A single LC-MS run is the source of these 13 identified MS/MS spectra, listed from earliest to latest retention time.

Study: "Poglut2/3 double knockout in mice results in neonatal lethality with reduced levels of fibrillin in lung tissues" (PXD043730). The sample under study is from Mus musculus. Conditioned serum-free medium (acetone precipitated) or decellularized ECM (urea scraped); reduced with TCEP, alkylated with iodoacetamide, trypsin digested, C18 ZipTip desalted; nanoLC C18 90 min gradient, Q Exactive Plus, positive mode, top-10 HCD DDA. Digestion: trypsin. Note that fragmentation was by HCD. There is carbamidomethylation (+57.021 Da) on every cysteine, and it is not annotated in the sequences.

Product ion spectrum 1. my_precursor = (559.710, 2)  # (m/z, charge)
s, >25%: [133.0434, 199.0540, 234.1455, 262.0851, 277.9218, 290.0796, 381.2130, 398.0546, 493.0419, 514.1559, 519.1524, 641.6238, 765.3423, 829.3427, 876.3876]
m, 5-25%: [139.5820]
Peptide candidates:
1. CEDGEM(ox)FSK (90%)
Mods: oxidation on M6; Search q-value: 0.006
Identified fragments: 133.04 a1; 234.15 y2; 262.09 a2; 290.08 b2; 381.21 y3; 765.34 y7-64; 829.34 y7

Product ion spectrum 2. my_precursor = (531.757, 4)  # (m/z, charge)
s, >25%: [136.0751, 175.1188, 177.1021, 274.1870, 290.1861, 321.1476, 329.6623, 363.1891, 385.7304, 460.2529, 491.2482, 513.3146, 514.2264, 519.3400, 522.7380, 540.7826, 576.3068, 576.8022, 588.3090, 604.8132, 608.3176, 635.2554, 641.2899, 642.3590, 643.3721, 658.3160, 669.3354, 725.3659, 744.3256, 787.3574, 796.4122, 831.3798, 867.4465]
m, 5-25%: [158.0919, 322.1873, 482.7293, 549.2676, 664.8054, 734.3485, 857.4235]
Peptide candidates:
1. KREEDEEGAVNAAHQGEVR (99%)
Mods: none; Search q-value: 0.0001
Identified fragments: 158.09 y1-17; 175.12 y1; 274.19 y2; 321.15 b5-17^2; 329.66 b5^2; 363.19 y6^2; 460.25 y4; 482.73 y9-17^2; 491.25 y9^2; 514.23 b9-17^2; 522.74 b9^2; 540.78 y10^2; 576.31 y11^2; 588.31 y5; 604.81 y12^2; 641.29 b5-17; 658.32 b5; 664.81 b12^2; 669.34 y13^2; 725.37 y6; 787.36 b6; 796.41 y7; 867.45 y8

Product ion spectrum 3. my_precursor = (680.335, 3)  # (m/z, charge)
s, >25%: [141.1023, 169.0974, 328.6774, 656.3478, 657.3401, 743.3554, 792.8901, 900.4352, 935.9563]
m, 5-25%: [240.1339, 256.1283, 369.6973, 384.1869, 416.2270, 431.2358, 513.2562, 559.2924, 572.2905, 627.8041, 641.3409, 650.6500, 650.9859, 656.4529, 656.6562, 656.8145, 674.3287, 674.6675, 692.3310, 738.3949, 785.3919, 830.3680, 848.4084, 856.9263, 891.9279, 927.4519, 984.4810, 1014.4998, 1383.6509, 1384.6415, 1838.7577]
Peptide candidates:
1. APASQVGREETQEPQGAQR (99%)
Mods: none; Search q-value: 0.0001
Identified fragments: 141.10 a2; 169.10 b2; 240.13 b3; 256.13 internal PAS; 328.68 y6^2; 384.19 internal PASQ; 431.24 y4; 513.26 b10^2; 559.29 y5; 627.80 b12^2; 656.35 y6; 656.66 y18^3; 674.33 p-18^3; 674.67 p-17^3; 692.33 b13^2; 743.36 y13^2; 785.39 y7; 792.89 y14^2; 848.41 y15-17^2; 856.93 y15^2; 891.93 y16-17^2; 900.44 y16^2; 935.96 y17^2; 984.48 y18^2; 1014.50 y9; 1383.65 b13

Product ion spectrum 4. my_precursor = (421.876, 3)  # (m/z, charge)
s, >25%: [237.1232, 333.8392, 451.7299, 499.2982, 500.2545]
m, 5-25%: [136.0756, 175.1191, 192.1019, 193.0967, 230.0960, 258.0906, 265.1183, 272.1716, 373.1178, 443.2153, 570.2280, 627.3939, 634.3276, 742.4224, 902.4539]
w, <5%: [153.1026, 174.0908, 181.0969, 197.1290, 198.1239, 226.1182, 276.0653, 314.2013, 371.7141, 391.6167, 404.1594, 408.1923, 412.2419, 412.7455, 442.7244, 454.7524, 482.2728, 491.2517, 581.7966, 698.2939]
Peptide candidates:
1. TYPCDKPNIR (99%)
Mods: only the fixed ones; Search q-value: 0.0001
Identified fragments: 136.08 immonium Y; 175.12 y1; 230.10 internal PC-28; 237.12 a2; 258.09 internal PC; 265.12 b2; 276.07 internal CD; 314.20 y5^2; 333.84 y8^3; 371.71 y6^2; 373.12 internal PCD; 404.16 internal CDK; 442.72 y7-18^2; 443.22 y7-17^2; 451.73 y7^2; 482.27 y4-17; 491.25 y8-18^2; 499.30 y4; 500.25 y8^2; 627.39 y5; 742.42 y6; 902.45 y7

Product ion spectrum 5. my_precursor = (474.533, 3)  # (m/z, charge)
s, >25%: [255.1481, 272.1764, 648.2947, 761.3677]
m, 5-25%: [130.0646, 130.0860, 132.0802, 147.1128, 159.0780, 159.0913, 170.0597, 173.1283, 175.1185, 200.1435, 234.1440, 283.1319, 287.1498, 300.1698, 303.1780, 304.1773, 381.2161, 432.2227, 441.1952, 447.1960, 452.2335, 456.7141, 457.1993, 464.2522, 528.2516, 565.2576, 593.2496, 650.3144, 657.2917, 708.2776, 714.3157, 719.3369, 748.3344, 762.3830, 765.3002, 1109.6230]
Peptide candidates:
1. FRCEDGEM(ox)FSK (99%)
Mods: oxidation on M8; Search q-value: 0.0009
Identified fragments: 130.09 y1-17; 147.11 y1; 234.14 y2; 287.15 b2-17; 304.18 b2; 381.22 y3; 464.25 y4-64; 528.25 y4; 565.26 a4; 593.25 b4; 650.31 y6-64; 657.29 y5; 708.28 b5; 714.32 y6; 765.30 b6

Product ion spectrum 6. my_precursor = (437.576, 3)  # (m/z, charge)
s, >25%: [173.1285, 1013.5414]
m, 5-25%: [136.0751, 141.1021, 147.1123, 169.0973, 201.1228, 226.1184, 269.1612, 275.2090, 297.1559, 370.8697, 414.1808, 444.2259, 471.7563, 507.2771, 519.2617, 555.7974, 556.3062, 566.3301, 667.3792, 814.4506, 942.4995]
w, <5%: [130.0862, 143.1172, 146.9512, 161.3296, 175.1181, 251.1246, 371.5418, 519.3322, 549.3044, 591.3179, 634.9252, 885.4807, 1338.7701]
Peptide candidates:
1. SIPAGAFTQYKK (99%)
Mods: none; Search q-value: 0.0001
Identified fragments: 130.09 y1-17; 136.08 immonium Y; 141.10 internal PA-28; 147.11 y1; 169.10 internal PA; 173.13 a2; 201.12 b2; 226.12 internal PAG; 275.21 y2; 297.16 internal PAGA; 370.87 y10^3; 444.23 internal PAGAF; 471.76 y8^2; 507.28 y9^2; 549.30 y4-17; 555.80 y10^2; 566.33 y4; 667.38 y5; 814.45 y6; 885.48 y7; 942.50 y8; 1013.54 y9

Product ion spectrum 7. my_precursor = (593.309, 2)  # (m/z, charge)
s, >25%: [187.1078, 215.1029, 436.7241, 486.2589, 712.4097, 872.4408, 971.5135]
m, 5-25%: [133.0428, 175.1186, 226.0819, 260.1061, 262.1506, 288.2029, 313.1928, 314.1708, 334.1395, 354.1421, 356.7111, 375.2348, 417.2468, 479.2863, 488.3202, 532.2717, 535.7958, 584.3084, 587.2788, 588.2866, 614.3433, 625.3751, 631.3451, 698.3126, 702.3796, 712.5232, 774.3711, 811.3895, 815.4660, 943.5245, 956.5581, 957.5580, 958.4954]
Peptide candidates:
1. DVVCSHLLSR (99%)
Mods: only the fixed ones; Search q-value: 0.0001
Identified fragments: 133.04 immonium C(cam); 175.12 y1; 187.11 a2; 215.10 b2; 260.11 internal VC; 262.15 y2; 313.19 y5^2; 314.17 b3; 356.71 y6^2; 375.23 y3; 436.72 y7^2; 486.26 y8^2; 488.32 y4; 535.80 y9^2; 625.38 y5; 712.41 y6; 872.44 y7; 971.51 y8

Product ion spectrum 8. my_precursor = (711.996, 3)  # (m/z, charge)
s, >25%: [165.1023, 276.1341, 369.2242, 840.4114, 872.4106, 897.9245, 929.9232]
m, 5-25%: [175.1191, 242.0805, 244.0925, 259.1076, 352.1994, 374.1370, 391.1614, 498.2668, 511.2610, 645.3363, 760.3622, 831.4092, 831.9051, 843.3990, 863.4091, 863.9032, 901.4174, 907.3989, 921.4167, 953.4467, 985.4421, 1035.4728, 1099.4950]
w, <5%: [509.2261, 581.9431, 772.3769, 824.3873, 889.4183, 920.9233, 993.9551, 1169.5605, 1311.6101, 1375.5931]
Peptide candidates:
1. FQDPQREPTQM(ox)DFEPPR (99%)
Mods: oxidation on M11; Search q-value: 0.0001
Identified fragments: 175.12 y1; 244.09 internal QD; 259.11 b2-17; 276.13 b2; 352.20 y3-17; 369.22 y3; 374.14 b3-17; 391.16 b3; 498.27 y4; 509.23 y8-18^2; 511.26 internal PQRE; 581.94 y14^3; 645.34 y5; 760.36 y6; 772.38 b6; 840.41 y14-64^2; 843.40 y7-64; 863.41 y14-18^2; 863.90 y14-17^2; 872.41 y14^2; 897.92 y15-64^2; 901.42 b7; 907.40 y7; 920.92 y15-18^2; 921.42 y15-17^2; 929.92 y15^2; 985.44 y16-17^2; 993.96 y16^2; 1169.56 y10-64

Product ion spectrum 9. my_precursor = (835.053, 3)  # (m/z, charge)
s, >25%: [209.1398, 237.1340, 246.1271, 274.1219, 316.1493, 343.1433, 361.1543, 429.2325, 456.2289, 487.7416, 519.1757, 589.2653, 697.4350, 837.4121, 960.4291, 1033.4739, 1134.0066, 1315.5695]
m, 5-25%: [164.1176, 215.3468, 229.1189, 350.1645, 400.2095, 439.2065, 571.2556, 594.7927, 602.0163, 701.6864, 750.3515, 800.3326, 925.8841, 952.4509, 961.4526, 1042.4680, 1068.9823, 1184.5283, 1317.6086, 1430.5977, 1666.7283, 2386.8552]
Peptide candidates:
1. HVMAPVMAHVDPEEPWSPCSAR (90%)
Mods: only the fixed ones; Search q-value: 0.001
Identified fragments: 209.14 a2; 237.13 b2; 350.16 b3-18; 439.21 b4; 487.74 b9^2; 594.79 b11^2; 837.41 b8; 960.43 y8; 1134.01 y20^2; 1315.57 y11; 1430.60 y12; 1666.73 y14

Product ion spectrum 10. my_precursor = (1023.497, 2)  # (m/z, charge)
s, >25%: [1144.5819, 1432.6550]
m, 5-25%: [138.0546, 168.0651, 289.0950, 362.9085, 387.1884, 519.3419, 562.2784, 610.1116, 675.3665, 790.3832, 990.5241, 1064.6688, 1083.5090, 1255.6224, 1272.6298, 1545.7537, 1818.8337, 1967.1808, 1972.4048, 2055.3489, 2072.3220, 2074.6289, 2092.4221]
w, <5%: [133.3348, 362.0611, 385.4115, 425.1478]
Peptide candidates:
1. VQDGTLCQPGSLDICVAGR (90%)
Mods: only the fixed ones; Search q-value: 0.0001
Identified fragments: 289.10 internal CQ; 387.19 internal DGTL; 562.28 y5; 675.37 y6; 790.38 y7; 1144.58 y11; 1255.62 y12-17; 1272.63 y12; 1432.66 y13; 1545.75 y14; 1818.83 y17

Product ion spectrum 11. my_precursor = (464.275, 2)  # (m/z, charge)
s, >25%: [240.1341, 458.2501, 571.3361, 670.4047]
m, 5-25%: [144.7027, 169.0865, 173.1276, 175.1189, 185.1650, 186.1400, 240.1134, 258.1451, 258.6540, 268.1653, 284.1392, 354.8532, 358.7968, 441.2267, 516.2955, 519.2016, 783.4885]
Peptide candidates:
1. GSLVLPWR (99%)
Mods: none; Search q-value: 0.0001
Identified fragments: 175.12 y1; 240.13 b3-18; 258.15 b3; 284.14 internal PW; 441.23 y3-17; 458.25 y3; 571.34 y4; 670.40 y5; 783.49 y6

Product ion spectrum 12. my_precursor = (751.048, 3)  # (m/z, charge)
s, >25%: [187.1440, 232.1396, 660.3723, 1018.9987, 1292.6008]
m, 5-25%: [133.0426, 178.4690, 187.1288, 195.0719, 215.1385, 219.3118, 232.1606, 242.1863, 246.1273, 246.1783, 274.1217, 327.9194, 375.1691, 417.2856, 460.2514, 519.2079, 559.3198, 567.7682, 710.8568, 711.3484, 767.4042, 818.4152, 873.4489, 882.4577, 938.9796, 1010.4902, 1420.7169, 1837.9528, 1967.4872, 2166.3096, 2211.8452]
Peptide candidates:
1. TICIETIKGTCWQTVIDGR (99%)
Mods: only the fixed ones; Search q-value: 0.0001
Identified fragments: 133.04 immonium C(cam); 187.14 a2; 215.14 b2; 232.14 y2; 242.19 internal IK; 246.13 internal IC-28; 274.12 internal IC; 375.17 b3; 460.25 y4; 559.32 y5; 567.77 y9^2; 660.37 y6; 710.86 y12^2; 767.40 y13^2; 873.45 y15-18^2; 882.46 y15^2; 938.98 y16^2; 1010.49 b17^2; 1019.00 y17^2; 1292.60 y11; 1420.72 y12

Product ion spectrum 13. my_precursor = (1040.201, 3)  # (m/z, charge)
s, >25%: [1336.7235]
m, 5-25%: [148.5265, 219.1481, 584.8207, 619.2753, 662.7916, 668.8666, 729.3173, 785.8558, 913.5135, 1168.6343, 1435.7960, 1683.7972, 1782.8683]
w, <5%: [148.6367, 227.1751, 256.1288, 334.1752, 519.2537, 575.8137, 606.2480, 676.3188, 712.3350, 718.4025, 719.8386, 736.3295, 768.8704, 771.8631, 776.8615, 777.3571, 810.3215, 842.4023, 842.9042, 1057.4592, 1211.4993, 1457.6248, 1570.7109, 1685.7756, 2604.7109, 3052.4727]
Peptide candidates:
1. FVSPEQHACSWQLLVPAPGTPTGGELALR (90%)
Mods: only the fixed ones; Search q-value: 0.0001
Identified fragments: 219.15 a2; 227.18 internal LL; 256.13 internal PGT; 334.18 b3; 575.81 y12-18^2; 584.82 y12^2; 668.87 y14^2; 718.40 y15^2; 729.32 b12^2; 776.86 b13-18^2; 777.36 b13-18^2+i; 785.86 b13^2; 842.40 b14^2; 842.90 b14^2+i; 913.51 y9; 1168.63 y12; 1336.72 y14; 1435.80 y15; 1457.62 b12; 1570.71 b13; 1683.80 b14; 1782.87 b15